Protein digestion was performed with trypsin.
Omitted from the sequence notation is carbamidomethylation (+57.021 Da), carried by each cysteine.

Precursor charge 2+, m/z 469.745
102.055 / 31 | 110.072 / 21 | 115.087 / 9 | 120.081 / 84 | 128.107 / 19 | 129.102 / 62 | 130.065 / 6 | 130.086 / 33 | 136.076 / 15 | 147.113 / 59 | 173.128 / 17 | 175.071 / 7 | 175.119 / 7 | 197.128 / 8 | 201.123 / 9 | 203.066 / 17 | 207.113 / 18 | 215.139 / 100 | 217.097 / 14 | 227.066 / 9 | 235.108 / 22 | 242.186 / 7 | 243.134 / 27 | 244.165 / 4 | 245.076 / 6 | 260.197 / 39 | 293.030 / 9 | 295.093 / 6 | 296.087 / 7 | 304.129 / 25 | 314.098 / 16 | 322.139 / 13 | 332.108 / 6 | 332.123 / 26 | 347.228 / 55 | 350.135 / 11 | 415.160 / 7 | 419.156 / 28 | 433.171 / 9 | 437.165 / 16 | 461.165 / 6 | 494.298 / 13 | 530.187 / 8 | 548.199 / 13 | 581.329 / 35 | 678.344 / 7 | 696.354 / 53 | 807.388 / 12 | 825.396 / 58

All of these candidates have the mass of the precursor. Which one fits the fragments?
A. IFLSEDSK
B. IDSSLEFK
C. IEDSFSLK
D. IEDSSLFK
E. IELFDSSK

Candidate C.

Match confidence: 99%
Fragment assignments: 102.06 is immonium E | 120.08 is immonium F | 129.10 is y_1-H2O | 130.09 is y_1-NH3 | 147.11 is y_1 | 173.13 is int. SL-CO | 175.07 is int. DS-CO | 201.12 is int. SL | 203.07 is int. DS | 207.11 is int. SF-CO | 215.14 is a_2 | 217.10 is int. SF-H2O | 227.07 is int. ED-H2O | 235.11 is int. SF | 242.19 is y_2-H2O | 243.13 is b_2 | 245.08 is int. ED | 260.20 is y_2 | 304.13 is int. SFS-H2O | 314.10 is int. EDS-H2O | 322.14 is int. SFS | 332.11 is int. EDS | 332.12 is int. DSF-H2O | 347.23 is y_3 | 350.14 is int. DSF | 437.17 is int. DSFS | 494.30 is y_4 | 581.33 is y_5 | 678.34 is y_6-H2O | 696.35 is y_6 | 807.39 is y_7-H2O | 825.40 is y_7